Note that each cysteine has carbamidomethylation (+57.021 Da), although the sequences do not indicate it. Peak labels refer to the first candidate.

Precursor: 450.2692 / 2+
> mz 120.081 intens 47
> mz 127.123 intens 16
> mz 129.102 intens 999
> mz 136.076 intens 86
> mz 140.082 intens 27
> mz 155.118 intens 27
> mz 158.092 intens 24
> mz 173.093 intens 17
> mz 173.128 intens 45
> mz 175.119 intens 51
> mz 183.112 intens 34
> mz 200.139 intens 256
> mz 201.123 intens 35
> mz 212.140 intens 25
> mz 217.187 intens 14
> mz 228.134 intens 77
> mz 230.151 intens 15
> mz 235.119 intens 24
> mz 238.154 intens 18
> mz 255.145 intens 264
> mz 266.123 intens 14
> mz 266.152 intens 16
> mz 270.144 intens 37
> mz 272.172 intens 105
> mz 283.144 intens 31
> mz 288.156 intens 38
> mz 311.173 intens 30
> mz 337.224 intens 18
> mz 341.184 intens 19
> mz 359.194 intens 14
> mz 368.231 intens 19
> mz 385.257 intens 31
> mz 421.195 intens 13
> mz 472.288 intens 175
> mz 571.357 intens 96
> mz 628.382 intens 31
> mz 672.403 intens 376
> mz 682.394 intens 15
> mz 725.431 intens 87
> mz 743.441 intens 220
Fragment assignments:
- 175.119: y1
- 272.172: y2
- 385.257: y3
- 230.151: b2
- 158.092: y1-NH3
- 255.145: y2-NH3
- 368.231: y3-NH3
- 212.140: b2-H2O
- 270.144: b3-NH3
Assignment: KTGEVLPR - very likely, 95%
Modified residues: none; Chemical formula: C39H70N12O12; Matched intensity: 16%; Protein match: Bromodomain and WD repeat-containing protein 1 (PROFUN_09903, A0A2P6NGG0); Organism: Planoprotostelium fungivorum; Measured neutral mass: 898.524 Da

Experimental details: The study covers Lodderomyces parapsilosis and Planoprotostelium fungivorum. Sample details: material: amoeba trophozoite cytoplasmic granules; medium: 2 mM phosphate buffer with Candida parapsilosis as food; extract: 2% acetic acid extract of membrane pellet, 10 kDa concentrated. Enzymatic digestion was performed using trypsin. These spectra were measured on Q Exactive HF.